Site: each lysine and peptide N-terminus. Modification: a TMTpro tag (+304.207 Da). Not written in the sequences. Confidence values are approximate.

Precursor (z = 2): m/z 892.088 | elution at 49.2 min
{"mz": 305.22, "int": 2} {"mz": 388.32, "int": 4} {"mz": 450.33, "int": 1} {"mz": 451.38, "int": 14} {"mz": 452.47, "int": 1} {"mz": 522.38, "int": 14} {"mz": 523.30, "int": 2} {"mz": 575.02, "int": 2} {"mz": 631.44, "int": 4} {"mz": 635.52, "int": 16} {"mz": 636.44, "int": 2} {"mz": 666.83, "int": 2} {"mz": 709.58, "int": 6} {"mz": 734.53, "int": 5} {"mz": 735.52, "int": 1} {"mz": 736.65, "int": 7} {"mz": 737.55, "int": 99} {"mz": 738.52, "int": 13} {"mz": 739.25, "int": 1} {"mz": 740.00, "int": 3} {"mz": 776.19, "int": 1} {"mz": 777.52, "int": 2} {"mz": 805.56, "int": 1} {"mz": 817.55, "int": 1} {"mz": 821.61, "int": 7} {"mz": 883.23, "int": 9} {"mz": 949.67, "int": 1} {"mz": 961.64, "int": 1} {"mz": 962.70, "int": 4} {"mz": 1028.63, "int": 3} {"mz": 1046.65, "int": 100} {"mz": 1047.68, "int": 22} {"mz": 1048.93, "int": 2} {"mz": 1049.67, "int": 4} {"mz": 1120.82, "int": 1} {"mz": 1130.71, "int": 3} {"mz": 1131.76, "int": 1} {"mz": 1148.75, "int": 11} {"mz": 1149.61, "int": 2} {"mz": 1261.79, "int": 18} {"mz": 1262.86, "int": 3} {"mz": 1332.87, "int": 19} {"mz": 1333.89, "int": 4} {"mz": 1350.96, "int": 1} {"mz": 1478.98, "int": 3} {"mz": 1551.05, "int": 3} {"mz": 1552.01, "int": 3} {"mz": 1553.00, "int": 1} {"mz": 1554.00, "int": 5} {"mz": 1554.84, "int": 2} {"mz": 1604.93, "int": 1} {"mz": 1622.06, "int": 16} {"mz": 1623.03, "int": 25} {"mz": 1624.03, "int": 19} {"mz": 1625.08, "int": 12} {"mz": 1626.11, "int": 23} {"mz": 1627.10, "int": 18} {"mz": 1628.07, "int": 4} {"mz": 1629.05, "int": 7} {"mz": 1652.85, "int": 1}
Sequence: KPQSVLAK
Reliability: 0.99
Chemical formula: C63[13C]21H146N14[15N]6O20
Intensity explained: 69%
Protein: IP17216p (RpL23a, A1A6X4)
Organism: Drosophila melanogaster
Measured neutral mass: 1782.161 Da
Order not fixed by the main ion series: P2-Q3
Peak labels:
y_7: 1046.65
b_1: 737.55
y_7 isotope: 1047.68
b_7: 1332.87
b_6: 1261.79
y_3: 635.52
y_2: 522.38
y_1: 451.38
b_1 isotope: 738.52
b_5: 1148.75
precursor-H2O(2+): 883.23
y_5: 821.61
a_1: 709.58
y_4: 734.53
b_3: 962.70
b_6(2+): 631.44
b_7 isotope: 1333.89
b_4: 1049.67
b_5-H2O: 1130.71
b_6 isotope: 1262.86
y_7-H2O: 1028.63
b_5(2+): 575.02
y_3 isotope: 636.44
y_2 isotope: 523.30
b_5 isotope: 1149.61
b_2-NH3: 817.55
y_1 isotope: 452.47
y_4 isotope: 735.52

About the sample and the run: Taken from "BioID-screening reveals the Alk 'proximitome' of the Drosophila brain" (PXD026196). Taxon: Drosophila melanogaster. Sample conditions: material: larval brain; extract: streptavidin pull-down of biotinylated proteins. Protease: trypsin. Tandem mass spectra were obtained on Orbitrap Fusion Lumos by means of CID fragmentation. Expect fragment mass errors of up to 0.5 m/z.